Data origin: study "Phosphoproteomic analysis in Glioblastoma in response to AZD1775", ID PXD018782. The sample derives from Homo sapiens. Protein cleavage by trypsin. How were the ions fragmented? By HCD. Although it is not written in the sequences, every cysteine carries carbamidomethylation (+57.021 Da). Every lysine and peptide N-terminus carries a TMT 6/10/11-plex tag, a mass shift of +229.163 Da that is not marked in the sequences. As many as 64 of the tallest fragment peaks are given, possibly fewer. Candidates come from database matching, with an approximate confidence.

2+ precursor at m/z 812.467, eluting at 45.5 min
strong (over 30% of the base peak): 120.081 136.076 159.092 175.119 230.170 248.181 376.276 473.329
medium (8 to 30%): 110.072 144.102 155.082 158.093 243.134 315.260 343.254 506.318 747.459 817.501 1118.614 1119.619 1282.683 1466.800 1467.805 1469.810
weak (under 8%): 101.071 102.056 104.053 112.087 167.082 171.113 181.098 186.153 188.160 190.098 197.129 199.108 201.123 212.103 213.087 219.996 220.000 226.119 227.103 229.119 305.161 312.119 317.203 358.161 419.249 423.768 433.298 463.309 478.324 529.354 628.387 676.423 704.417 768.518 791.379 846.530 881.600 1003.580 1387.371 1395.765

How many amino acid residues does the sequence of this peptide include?
10 residues in total.

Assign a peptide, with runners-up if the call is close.
IYPTIWWLFR [very strong]

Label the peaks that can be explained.
230.17 -> cleaved tag | 120.08 -> immonium F | 159.09 -> immonium W | 175.12 -> y1 | 136.08 -> immonium Y | 343.25 -> b1 | 315.26 -> a1 | 1119.62 -> y8 isotope | 1118.61 -> y8 | 506.32 -> b2 | 158.09 -> y1-NH3 | 817.50 -> b5 | 704.42 -> b4 | 1003.58 -> b6 | 305.16 -> y2-NH3 | 478.32 -> a2 | 676.42 -> a4 | 112.09 -> immonium R-NH3